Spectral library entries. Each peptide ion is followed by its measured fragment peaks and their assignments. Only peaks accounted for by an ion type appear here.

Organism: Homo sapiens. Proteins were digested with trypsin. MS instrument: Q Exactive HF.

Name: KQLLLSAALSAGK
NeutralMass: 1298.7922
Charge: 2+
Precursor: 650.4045
peak_mz: [101.072, 101.108, 129.103, 130.087, 147.113, 186.124, 204.135, 239.151, 240.134, 257.161, 275.172, 343.199, 352.235, 353.218, 355.234, 362.204, 370.244, 466.303, 475.290, 483.330, 546.325, 568.419, 577.350, 596.416, 617.364, 641.895, 704.394, 754.481, 817.478, 825.517, 930.562, 938.603, 1043.650, 1154.685, 1171.703]
i: [13, 5, 100, 17, 27, 12, 21, 15, 17, 12, 10, 2, 5, 8, 2, 22, 11, 2, 10, 7, 6, 2, 6, 3, 9, 2, 28, 3, 28, 5, 18, 2, 28, 5, 10]
label: ["Imm-Q", "a(1)", "y(1)-18", "y(1)-17", "y(1)", "y(2)-18", "y(2)", "b(2)-18", "b(2)-17", "b(2)", "y(3)", "int(LSAA)", "b(3)-18", "b(3)-17", "int(QLL)", "y(4)", "b(3)", "b(4)-17", "y(5)", "b(4)", "y(6)", "a(5)", "b(12)(2+)", "b(5)", "y(7)", "precursor-17(2+)", "y(8)", "b(7)", "y(9)", "b(8)", "y(10)", "b(9)", "y(11)", "y(12)-17", "y(12)"]
Match probability: 0.99